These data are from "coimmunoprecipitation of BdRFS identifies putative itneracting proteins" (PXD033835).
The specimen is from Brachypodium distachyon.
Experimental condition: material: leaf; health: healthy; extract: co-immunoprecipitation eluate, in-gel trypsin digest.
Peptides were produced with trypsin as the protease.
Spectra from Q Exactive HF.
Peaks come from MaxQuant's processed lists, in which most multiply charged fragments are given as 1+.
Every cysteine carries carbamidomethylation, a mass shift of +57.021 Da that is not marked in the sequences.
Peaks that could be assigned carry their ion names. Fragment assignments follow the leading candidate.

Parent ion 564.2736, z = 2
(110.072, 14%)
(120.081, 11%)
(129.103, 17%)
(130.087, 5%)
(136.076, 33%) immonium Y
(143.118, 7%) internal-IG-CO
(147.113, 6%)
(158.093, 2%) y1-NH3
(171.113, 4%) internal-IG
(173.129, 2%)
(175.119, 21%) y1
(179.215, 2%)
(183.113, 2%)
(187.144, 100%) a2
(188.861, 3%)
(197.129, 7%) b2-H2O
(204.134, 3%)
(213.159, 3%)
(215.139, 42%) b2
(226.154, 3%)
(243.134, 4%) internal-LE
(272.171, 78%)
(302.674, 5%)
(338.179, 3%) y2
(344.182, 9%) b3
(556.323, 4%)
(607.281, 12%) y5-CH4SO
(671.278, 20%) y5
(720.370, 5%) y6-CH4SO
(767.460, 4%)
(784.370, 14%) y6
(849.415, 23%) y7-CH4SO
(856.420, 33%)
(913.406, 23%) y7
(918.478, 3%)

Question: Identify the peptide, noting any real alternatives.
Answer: TLEIGM(ox)EYR - near certain

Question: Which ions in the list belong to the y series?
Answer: y1, y2, y5, y6 and y7.

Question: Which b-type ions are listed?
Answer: b2 and b3.

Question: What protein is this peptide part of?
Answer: Vacuolar proton pump subunit B (LOC100844274, I1HQW0), residues 14 to 22 (other genes whose proteins hold it: 2).

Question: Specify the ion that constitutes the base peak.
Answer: m/z 187.144 = a2; the first 2 residues (TL), charge 1+, minus CO.